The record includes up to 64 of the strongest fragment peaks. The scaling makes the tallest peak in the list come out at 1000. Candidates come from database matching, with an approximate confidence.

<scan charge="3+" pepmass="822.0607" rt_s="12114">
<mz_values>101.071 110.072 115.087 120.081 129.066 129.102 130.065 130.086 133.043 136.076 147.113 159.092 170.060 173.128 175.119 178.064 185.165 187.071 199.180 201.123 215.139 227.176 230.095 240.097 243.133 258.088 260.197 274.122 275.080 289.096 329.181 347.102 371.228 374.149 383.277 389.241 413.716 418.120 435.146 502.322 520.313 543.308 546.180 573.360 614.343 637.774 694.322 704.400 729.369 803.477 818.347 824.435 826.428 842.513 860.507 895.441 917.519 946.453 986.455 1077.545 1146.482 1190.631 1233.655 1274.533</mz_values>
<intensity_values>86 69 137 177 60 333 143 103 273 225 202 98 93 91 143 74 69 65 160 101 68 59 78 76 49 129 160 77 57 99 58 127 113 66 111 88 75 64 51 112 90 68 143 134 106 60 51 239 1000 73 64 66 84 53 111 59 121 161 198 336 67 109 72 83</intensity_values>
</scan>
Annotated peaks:
y(1) +K	147.113
y(2) +I	260.197
y(3) +E	389.241
y(4) +L	502.322
y(5) +A	573.360
y(6) +M	704.400
y(7) +V	803.477
y(8) +N	917.519
y(9) +C[+57.0215]	1077.545
y(10) +I	1190.631
b(3) +RIL	383.277
b(4) +C[+57.0215]	543.308
b(5) +A	614.343
b(6) +D	729.369
b(7) +P	826.428
b(7)++	413.716
b(8) +C[+57.0215]	986.455
b(9) +C[+57.0215]	1146.482
b(10) +Q	1274.533
b(10)++	637.774
b(11)++ +I	694.322
y(1)-H2O	129.102
y(1)-NH3	130.086
y(3)-H2O	371.228
internal AD	187.071
internal IL-CO	199.180
internal LE-CO	215.139
internal IL	227.176
internal LE	243.133
internal LC[+57.0215]	274.122
internal C[+57.0215]N	275.080
internal C[+57.0215]Q	289.096
internal C[+57.0215]AD	347.102
internal C[+57.0215]NV	374.149
internal PC[+57.0215]C[+57.0215]	418.120
internal PC[+57.0215]C[+57.0215]Q	546.180
immonium Q	101.071
immonium C(cam)	133.043
Candidate: RILC[+57.0215]ADPC[+57.0215]C[+57.0215]QIC[+57.0215]NVMALEIK (prob. 99%)
Mods: carbamidomethylation on C4, carbamidomethylation on C8, carbamidomethylation on C9 and carbamidomethylation on C12
Molecular formula: C101H174N30O31S5
Theoretical neutral mass: 2463.1565 Da
Error: +1.5 ppm
Backbone bonds with an ion: 17 of 19
Protein match: Protein SPATA31F3 (SPATA31F3, A6NFA0)
Position in protein: 96-115
Measured neutral mass: 2463.160 Da

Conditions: Sample from Homo sapiens. The sample: material: ejaculated spermatozoa. Enzyme: trypsin. MS/MS fragmentation: HCD.